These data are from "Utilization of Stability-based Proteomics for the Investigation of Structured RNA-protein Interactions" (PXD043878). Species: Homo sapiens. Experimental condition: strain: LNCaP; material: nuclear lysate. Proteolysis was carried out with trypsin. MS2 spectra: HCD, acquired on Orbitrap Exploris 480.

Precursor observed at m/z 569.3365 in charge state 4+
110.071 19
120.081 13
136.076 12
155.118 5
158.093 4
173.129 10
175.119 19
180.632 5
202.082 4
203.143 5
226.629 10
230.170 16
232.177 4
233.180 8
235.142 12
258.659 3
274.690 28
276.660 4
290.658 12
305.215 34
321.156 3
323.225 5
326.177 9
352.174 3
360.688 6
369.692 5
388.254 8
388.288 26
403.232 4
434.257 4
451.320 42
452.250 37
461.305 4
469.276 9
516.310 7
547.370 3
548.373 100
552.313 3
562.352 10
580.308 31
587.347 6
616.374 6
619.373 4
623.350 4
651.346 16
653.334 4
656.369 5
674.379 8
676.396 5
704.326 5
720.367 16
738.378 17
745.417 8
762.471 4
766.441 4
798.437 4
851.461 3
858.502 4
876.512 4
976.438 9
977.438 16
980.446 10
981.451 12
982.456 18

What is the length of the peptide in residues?
It has 13 residues.

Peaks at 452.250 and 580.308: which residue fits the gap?
gap=128.058; residue=glutamine (Q); residue mass=128.059

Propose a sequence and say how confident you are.
(+304.21)-M(+15.99)QASIEK(+304.21)GGSLPK(+304.21) 99%

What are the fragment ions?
[(202.082, "int. GGS"), (274.690, "y2^2"), (305.215, "intact tag"), (451.320, "y1"), (452.250, "b1"), (516.310, "b2-CH4SO"), (548.373, "y2"), (552.313, "a2"), (562.352, "int. EK(+304.21)"), (580.308, "b2"), (587.347, "b3-CH4SO"), (619.373, "int. EK(+304.21)G"), (623.350, "a3"), (651.346, "b3"), (674.379, "b4-CH4SO"), (676.396, "int. EK(+304.21)GG"), (720.367, "b4-H2O"), (738.378, "b4"), (762.471, "int. SIEK(+304.21)"), (798.437, "b10-H2O^2"), (851.461, "b5")]

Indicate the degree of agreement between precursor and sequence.
Calculated m/z 569.3381 implies an error of -2.9 ppm.

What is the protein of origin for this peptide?
Nucleophosmin (NPM1, P06748), residues 251 to 263.

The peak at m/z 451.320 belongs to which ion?
What appears at m/z 451.320 is y1, namely the last residue (K), charge 1+.